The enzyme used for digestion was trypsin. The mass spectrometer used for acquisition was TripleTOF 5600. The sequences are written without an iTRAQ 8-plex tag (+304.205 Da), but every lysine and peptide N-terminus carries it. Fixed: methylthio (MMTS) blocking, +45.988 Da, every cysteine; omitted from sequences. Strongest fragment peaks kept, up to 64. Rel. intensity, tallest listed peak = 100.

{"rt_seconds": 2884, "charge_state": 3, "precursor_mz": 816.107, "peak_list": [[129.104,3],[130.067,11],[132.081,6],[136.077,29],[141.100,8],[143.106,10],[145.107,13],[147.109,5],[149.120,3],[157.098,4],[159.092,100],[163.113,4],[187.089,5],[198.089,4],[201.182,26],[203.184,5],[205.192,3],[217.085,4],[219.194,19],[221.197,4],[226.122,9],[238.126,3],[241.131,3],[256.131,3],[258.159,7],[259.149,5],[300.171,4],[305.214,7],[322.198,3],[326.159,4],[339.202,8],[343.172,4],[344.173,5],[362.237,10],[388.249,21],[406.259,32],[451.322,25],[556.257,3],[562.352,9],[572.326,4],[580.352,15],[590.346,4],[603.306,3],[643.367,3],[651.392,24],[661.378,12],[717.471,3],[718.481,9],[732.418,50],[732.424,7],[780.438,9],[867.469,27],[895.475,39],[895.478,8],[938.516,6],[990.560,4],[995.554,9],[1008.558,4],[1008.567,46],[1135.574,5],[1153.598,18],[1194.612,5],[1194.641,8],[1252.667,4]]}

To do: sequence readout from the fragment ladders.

Converting the precursor at m/z 816.107 (3+) to neutral mass gives 2445.299 Da.

y ladder, starting at 19.018 for water plus a proton, read from the C-terminus:
y1 451.322: +432.304 = K(+304.21)
y2 580.352: +129.030 = E
y3 651.392: +71.040 = A
y4 780.438: +129.046 = E
y5 867.469: +87.031 = S
y6 938.516: +71.047 = A
y 1153.598: +215.082 = a gap, perhaps N + T, or Q + S
y 1252.667: +99.069 = V
From: last y ion; to: whole peptide (MH+); difference: 1193.64 = residues not identified by this step

The b-ion series, read from the N-terminus, with a start of 1.007 (one proton):
b1 406.259: +405.252 = T with the terminal +304.21
b3 590.346: +184.087 = a gap, perhaps P + S
b4 661.378: +71.032 = A
b5 732.418: +71.040 = A
b6 895.478: +163.060 = Y
b7 1008.567: +113.089 = L/I
b8 1194.641: +186.074 = W

From these steps alone: T[gap 184.087]AAYLWV[gap 215.082]ASEAEK. Read L as L or I.

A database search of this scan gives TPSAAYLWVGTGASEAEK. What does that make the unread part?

184.087 = PS (calculated 184.085)
215.082 = GTG (calculated 215.091)
Total: 2445.300 Da calculated, 2445.299 Da from the precursor.

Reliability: very high, 99%
Fragment assignments: 159.092: imm W, 732.418: b5, 1008.567: b7, 406.259: b1, 136.077: imm Y, 867.469: y5, 451.322: y1, 651.392: y3, 1153.598: y9, 580.352: y2, 661.378: b4, 780.438: y4, 562.352: a3, 895.478: b6, 1194.641: b8, 305.214: intact tag, 938.516: y6, 1135.574: y9-H2O, 572.326: b3-H2O, 300.171: LW internal, 590.346: b3, 157.098: VG internal, 990.560: b7-H2O, 1252.667: y10, 643.367: b4-H2O